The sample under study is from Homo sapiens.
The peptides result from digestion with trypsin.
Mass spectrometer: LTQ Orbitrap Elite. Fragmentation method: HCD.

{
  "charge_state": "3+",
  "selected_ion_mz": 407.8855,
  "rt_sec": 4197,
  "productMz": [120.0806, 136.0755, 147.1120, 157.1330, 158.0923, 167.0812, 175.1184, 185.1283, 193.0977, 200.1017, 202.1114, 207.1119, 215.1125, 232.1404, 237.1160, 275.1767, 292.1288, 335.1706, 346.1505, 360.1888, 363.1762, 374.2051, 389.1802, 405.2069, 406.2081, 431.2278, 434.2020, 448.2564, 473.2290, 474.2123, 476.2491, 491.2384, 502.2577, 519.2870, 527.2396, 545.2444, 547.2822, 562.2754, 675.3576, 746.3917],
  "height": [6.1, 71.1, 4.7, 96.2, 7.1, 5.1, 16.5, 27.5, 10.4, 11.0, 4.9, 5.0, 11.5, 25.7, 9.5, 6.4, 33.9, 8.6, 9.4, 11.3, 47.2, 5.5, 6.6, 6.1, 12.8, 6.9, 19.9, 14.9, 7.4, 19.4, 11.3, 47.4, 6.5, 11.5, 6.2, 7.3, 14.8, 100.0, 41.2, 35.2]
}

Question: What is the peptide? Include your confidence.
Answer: {"AIAGYALAQMGR": "firm"}

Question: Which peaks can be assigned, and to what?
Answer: y1 (175.12) | y2 (232.14) | y3 (363.18) | y4 (491.24) | y5 (562.28) | y6 (675.36) | y7 (746.39) | b2 (185.13) | b5 (476.25) | b6 (547.28) | y1-NH3 (158.09) | y2-NH3 (215.11) | y3-NH3 (346.15) | y4-H2O (473.23) | y4-NH3 (474.21) | y5-NH3 (545.24) | a2 (157.13) | a5 (448.26) | a6 (519.29) | internal AQ (200.10) | internal AGY (292.13) | imm(Y) (136.08)

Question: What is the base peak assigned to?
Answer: m/z 562.2754: y5, the last 5 residues (AQMGR), charge 1+.

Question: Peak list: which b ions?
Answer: b2, b5 and b6.